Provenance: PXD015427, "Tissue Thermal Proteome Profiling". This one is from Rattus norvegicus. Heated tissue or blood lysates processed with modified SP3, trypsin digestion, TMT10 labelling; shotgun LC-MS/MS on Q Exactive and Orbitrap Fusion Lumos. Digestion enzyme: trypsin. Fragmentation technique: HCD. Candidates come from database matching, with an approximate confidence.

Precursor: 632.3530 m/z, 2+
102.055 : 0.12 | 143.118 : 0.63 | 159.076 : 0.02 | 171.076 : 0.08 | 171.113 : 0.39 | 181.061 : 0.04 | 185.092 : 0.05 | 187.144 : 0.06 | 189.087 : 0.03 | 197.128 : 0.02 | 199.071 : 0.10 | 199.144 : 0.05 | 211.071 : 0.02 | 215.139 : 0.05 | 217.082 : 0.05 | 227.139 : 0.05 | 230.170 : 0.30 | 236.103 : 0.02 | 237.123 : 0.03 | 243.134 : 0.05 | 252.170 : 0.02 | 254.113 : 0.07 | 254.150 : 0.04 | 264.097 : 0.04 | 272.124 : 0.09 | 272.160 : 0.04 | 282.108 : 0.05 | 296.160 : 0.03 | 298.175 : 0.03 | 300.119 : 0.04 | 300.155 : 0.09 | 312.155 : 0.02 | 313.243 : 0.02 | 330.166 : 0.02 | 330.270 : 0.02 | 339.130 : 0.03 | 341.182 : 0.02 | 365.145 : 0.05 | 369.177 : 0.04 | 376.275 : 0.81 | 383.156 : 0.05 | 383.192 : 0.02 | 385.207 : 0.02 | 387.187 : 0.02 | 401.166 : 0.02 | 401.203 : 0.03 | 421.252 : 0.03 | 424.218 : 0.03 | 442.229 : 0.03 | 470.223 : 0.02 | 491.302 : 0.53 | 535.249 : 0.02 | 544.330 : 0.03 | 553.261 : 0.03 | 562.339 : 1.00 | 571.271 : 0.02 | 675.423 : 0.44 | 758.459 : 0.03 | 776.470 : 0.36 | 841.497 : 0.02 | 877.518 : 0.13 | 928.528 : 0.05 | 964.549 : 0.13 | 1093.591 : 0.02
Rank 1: GLESTTLADK(tmt)
Estimated probability: 99%
Modifications: a TMT 6/10/11-plex tag on K10
Theoretical neutral mass: 1262.6921 Da
Precursor error: -0.5 ppm
Matched intensity: 83%
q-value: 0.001
Protein match: Cysteine and glycine-rich protein 1 (Csrp1, P47875)
Location: 152-161
Taxon: Rattus norvegicus
Neutral mass: 1262.691 Da
Ion assignments: {"imm. E": 102.055, "a2": 143.118, "int ST-H2O": 171.076, "b2": 171.113, "int TL-CO": 187.144, "int ST": 189.087, "int TL-H2O": 197.128, "int ES-H2O": 199.071, "int TL": 215.139, "int ES": 217.082, "intact tag": 230.170, "int LE": 243.134, "a3": 272.160, "b3": 300.155, "int LES-H2O": 312.155, "int LES": 330.166, "b4-H2O": 369.177, "y1": 376.275, "b4": 387.187, "int TLAD": 401.203, "b5-H2O": 470.223, "y2": 491.302, "y3-H2O": 544.330, "y3": 562.339, "b6-H2O": 571.271, "y4": 675.423, "y5-H2O": 758.459, "y5": 776.470, "y6": 877.518, "y7": 964.549, "y8": 1093.591}